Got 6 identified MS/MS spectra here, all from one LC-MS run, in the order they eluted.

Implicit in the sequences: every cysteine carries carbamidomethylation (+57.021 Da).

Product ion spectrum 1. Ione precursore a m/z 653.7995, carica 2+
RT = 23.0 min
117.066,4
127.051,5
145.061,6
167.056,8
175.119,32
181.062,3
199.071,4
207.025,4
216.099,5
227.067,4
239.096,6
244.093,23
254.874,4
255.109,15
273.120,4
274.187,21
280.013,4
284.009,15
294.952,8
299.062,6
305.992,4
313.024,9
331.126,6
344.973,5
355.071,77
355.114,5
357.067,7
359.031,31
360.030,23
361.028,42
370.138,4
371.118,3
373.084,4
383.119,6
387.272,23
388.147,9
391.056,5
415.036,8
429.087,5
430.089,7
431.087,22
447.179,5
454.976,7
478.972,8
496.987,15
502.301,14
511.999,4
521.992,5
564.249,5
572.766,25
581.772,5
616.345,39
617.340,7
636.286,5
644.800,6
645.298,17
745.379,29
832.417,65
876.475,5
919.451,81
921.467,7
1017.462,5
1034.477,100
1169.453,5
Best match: GSQDSSENDLVR
Posterior probability: 99%
Backbone bonds with an ion: 10 of 11
Interpreted peaks: y1 at 175.119 | y2 at 274.187 | y3 at 387.272 | y4 at 502.301 | y5 at 616.345 | y6 at 745.379 | y7 at 832.417 | y8 at 919.451 | y9 at 1034.477 | y10^2 at 581.772 | b2 at 145.061 | b3 at 273.120 | b4 at 388.147 | y10-H2O^2 at 572.766 | b2-H2O at 127.051 | b3-H2O at 255.109 | b4-H2O at 370.138 | b4-NH3 at 371.118 | a2 at 117.066 | int SQ at 216.099 | int QD at 244.093 | int SQD at 331.126

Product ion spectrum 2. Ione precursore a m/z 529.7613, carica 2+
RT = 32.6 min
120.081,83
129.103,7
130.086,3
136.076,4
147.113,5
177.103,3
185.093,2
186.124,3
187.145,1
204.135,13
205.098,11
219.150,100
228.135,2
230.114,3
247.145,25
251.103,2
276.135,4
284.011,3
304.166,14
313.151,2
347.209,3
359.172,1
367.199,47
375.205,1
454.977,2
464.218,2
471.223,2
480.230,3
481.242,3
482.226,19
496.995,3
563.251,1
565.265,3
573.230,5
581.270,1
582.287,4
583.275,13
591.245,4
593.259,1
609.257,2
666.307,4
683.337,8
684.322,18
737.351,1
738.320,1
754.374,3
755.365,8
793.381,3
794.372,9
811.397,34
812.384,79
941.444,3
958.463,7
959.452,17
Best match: VFGATTN(deam)YGK
Posterior probability: 99%
Backbone bonds with an ion: 9 of 9
Interpreted peaks: y1 at 147.113 | y2 at 204.135 | y3 at 367.199 | y4 at 482.226 | y5 at 583.275 | y6 at 684.322 | y7 at 755.365 | y8 at 812.384 | y9 at 959.452 | y9^2 at 480.230 | b2 at 247.145 | b3 at 304.166 | b4 at 375.205 | y1-H2O at 129.103 | y1-NH3 at 130.086 | y2-H2O at 186.124 | y4-H2O at 464.218 | y5-H2O at 565.265 | y6-H2O at 666.307 | y7-H2O at 737.351 | y8-H2O at 794.372 | y9-H2O at 941.444 | y9-H2O^2 at 471.223 | a2 at 219.150 | a4 at 347.209 | int FG-CO at 177.103 | int FG at 205.098 | int GAT at 230.114 | int FGA at 276.135 | F immonium at 120.081 | Y immonium at 136.076

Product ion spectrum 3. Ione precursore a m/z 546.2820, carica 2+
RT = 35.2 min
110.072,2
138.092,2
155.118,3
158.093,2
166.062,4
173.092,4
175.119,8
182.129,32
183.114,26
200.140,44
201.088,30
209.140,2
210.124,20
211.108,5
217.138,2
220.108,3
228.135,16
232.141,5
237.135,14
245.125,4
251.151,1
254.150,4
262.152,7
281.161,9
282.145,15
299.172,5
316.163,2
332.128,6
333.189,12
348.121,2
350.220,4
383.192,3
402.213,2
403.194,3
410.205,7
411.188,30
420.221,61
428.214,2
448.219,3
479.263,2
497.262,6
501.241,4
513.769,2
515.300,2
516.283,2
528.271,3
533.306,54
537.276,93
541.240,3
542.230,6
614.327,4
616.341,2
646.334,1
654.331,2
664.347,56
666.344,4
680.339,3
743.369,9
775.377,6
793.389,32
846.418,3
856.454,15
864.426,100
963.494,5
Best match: QVAEMLSASR
Posterior probability: 99%
Backbone bonds with an ion: 9 of 9
Interpreted peaks: y1 at 175.119 | y2 at 262.152 | y3 at 333.189 | y4 at 420.221 | y5 at 533.306 | y6 at 664.347 | y7 at 793.389 | y8 at 864.426 | y9 at 963.494 | b2 at 228.135 | b3 at 299.172 | b4 at 428.214 | y1-NH3 at 158.093 | y2-NH3 at 245.125 | y3-NH3 at 316.163 | y4-H2O at 402.213 | y4-NH3 at 403.194 | y5-H2O at 515.300 | y5-NH3 at 516.283 | y6-H2O at 646.334 | y7-H2O at 775.377 | y8-H2O at 846.418 | b2-H2O at 210.124 | b2-NH3 at 211.108 | b3-H2O at 281.161 | b3-NH3 at 282.145 | b4-H2O at 410.205 | b4-NH3 at 411.188 | b5-H2O at 541.240 | b5-NH3 at 542.230 | b6-H2O at 654.331 | a2 at 200.140 | parent-H2O^2 at 537.276 | int AE-CO at 173.092 | int AE at 201.088 | int AEM at 332.128

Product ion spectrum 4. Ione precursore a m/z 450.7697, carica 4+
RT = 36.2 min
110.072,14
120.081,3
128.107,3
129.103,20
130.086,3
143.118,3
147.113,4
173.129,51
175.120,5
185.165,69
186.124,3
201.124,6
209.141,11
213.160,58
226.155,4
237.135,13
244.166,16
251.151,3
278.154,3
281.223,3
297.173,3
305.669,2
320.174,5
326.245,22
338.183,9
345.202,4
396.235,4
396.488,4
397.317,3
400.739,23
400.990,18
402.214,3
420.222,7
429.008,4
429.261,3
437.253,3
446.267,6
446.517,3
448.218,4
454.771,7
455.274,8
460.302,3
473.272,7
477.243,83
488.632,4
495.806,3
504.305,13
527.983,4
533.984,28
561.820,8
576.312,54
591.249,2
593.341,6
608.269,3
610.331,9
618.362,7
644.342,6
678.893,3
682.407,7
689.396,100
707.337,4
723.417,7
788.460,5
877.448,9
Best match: SIHVKLDVGKLHTQPK
Posterior probability: 99%
Backbone bonds with an ion: 13 of 15
Interpreted peaks: y1 at 147.113 | y2 at 244.166 | y4 at 473.272 | y5 at 610.331 | y5^2 at 305.669 | y6 at 723.417 | y8^2 at 454.771 | y9^2 at 504.305 | y10^2 at 561.820 | y11^2 at 618.362 | y12^2 at 682.407 | y12^3 at 455.274 | y14^3 at 533.984 | y14^4 at 400.739 | y15^4 at 429.008 | b2 at 201.124 | b3 at 338.183 | b4 at 437.253 | y1-H2O at 129.103 | y1-NH3 at 130.086 | y2-H2O at 226.155 | b3-H2O at 320.174 | a2 at 173.129 | parent-H2O^4 at 446.267 | parent-NH3^4 at 446.517 | H immonium at 110.072 | y14^4 13C at 400.990 | y15^4 13C at 429.261

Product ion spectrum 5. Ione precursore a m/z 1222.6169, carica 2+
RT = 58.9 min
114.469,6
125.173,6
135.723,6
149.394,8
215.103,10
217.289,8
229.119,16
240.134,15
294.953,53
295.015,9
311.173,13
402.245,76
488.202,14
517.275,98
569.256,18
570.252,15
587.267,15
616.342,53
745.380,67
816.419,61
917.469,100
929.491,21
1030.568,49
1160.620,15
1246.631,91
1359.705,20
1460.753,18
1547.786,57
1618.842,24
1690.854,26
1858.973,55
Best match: EVVDGSPAAASTISEITAEVN(deam)NLR
Posterior probability: 98%
Backbone bonds with an ion: 14 of 23
Interpreted peaks: y3 at 402.245 | y4 at 517.275 | y5 at 616.342 | y6 at 745.380 | y7 at 816.419 | y8 at 917.469 | y9 at 1030.568 | y11 at 1246.631 | y12 at 1359.705 | y13 at 1460.753 | y14 at 1547.786 | y15 at 1618.842 | y18^2 at 929.491 | b2 at 229.119 | b6 at 587.267 | b6-H2O at 569.256 | int VD at 215.103 | int PAA at 240.134 | int PAAA at 311.173

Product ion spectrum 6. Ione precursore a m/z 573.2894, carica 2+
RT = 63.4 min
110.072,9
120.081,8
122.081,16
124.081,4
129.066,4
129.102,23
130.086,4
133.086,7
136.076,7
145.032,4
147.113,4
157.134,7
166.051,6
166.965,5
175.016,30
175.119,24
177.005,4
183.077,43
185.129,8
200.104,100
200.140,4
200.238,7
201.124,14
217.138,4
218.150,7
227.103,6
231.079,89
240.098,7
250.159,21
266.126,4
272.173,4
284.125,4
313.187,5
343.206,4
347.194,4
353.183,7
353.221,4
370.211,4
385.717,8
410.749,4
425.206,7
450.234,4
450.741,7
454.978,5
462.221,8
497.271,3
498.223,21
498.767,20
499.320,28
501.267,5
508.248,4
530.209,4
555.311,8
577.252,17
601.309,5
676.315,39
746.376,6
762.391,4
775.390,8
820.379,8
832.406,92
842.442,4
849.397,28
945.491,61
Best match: AQIGVVDDEAK picked at isotope +1
Posterior probability: 90%
Backbone bonds with an ion: 9 of 10
Interpreted peaks: y1 at 147.113 | y2 at 218.150 | y3 at 347.194 | y4 at 462.221 | y5 at 577.252 | y6 at 676.315 | y7 at 775.390 | y8 at 832.406 | y9 at 945.491 | b2 at 200.104 | b3 at 313.187 | b4 at 370.211 | y1-H2O at 129.102 | y1-NH3 at 130.086 | y2-H2O at 200.140 | y2-NH3 at 201.124 | b2-NH3 at 183.077 | b4-NH3 at 353.183

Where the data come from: The sample derives from Homo sapiens. The digesting enzyme was trypsin. Precursor fragmentation: HCD.